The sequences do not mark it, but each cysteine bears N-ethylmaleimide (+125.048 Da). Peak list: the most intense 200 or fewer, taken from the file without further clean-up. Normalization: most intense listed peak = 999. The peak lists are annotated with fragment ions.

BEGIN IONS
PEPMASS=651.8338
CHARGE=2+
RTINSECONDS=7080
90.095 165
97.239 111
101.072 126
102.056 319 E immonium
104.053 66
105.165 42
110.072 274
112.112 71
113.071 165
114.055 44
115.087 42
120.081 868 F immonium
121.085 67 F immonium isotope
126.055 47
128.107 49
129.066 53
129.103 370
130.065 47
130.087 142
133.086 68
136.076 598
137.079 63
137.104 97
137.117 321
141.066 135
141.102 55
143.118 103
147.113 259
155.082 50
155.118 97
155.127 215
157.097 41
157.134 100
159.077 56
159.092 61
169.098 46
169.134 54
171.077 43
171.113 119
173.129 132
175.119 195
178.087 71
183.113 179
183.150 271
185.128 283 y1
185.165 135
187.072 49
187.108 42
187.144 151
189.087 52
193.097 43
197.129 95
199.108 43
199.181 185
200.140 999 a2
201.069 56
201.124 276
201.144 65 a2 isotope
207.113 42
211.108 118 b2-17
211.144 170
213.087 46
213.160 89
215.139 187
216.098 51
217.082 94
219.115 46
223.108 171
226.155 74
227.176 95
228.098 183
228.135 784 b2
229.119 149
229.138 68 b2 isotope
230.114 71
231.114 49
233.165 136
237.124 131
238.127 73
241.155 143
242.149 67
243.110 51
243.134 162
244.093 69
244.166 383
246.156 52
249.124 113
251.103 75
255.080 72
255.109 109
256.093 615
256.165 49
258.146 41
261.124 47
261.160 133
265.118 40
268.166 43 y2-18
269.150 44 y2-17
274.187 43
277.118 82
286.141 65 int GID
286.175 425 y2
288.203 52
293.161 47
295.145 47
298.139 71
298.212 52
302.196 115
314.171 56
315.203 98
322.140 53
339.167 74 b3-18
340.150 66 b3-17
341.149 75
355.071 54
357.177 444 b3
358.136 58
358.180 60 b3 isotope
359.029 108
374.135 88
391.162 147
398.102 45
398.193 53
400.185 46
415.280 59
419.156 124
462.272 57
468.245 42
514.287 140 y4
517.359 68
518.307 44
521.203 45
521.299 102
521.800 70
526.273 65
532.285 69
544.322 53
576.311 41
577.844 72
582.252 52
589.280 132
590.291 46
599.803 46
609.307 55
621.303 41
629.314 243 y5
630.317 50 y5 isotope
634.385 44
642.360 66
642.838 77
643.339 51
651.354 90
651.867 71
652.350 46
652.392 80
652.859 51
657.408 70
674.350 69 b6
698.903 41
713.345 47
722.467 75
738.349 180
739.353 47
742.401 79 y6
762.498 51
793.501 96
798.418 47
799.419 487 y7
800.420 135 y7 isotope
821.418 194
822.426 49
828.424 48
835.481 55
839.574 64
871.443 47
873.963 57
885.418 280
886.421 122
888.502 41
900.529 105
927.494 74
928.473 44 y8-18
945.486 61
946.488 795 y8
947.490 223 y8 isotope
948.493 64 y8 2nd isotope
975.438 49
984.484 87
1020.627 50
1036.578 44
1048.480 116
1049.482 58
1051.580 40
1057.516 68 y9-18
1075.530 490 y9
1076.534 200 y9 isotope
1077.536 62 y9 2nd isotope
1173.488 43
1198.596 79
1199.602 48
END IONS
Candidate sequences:
#1 NLEFGIDLDTR(+10), 99%
Theoretical neutral mass: 1301.6491 Da
Error: +3.0 ppm
Intensity explained: 33%
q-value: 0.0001
Measured neutral mass: 1301.653 Da
Residues the ladder does not order: N1-L2, L8-D9

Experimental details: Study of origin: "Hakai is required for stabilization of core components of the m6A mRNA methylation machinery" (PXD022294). Sample species: Drosophila melanogaster. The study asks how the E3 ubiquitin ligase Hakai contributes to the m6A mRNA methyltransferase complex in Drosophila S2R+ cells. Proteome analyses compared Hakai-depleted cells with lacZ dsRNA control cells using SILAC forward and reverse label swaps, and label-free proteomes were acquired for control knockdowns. Experimental condition: strain: S2R+; material: cells; silac mix: Hakai knockdown (heavy) vs lacZ control knockdown (light), forward. Peptides were generated by digestion with trypsin. Instrument: Q Exactive Plus (fragmentation by HCD).